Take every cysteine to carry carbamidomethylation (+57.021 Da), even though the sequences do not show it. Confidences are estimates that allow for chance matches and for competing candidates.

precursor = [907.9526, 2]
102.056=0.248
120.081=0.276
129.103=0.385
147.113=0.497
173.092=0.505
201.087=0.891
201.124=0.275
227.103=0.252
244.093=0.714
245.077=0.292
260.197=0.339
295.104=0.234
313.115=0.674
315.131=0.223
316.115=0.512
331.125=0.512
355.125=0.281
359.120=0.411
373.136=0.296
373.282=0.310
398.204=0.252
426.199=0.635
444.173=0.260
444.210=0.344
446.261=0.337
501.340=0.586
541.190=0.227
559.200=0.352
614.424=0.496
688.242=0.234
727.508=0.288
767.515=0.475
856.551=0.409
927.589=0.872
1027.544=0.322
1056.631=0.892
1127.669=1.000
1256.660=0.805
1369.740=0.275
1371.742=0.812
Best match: AEDGADEAEAEIIQLLK
Certainty: confident, 99%
Modifications: none
Theoretical neutral mass: 1813.8945 Da
Protein: Tetratricopeptide repeat protein 19, mitochondrial (TTC19, Q6DKK2)
Position in protein: 85-101
Precursor neutral mass: 1813.891 Da
Order not shown by the fragments: A1-E2
Peaks accounted for: 147.113 -> y1, 260.197 -> y2, 373.282 -> y3, 501.340 -> y4, 614.424 -> y5, 727.508 -> y6, 856.551 -> y7, 927.589 -> y8, 1056.631 -> y9, 1127.669 -> y10, 1371.742 -> y12, 201.087 -> b2, 316.115 -> b3, 373.136 -> b4, 444.173 -> b5, 559.200 -> b6, 688.242 -> b7, 129.103 -> y1-H2O, 355.125 -> b4-H2O, 541.190 -> b6-H2O, 173.092 -> a2, 245.077 -> int ED, 359.120 -> int DGAD, 102.056 -> immonium E
Probably co-isolated: ENSLITQFTSFVAVEK, 2+, precursor 906.97. Ions: 244.093 -> b2, 331.125 -> b3, 444.210 -> b4, 446.261 -> y4, 1027.544 -> y9, 1256.660 -> y11, 1369.740 -> y12

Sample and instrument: Sample from Homo sapiens. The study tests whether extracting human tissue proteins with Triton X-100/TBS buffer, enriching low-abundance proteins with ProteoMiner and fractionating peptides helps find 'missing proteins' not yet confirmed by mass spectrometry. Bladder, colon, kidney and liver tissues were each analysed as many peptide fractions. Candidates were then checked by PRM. The technique used to fragment the peptides was HCD.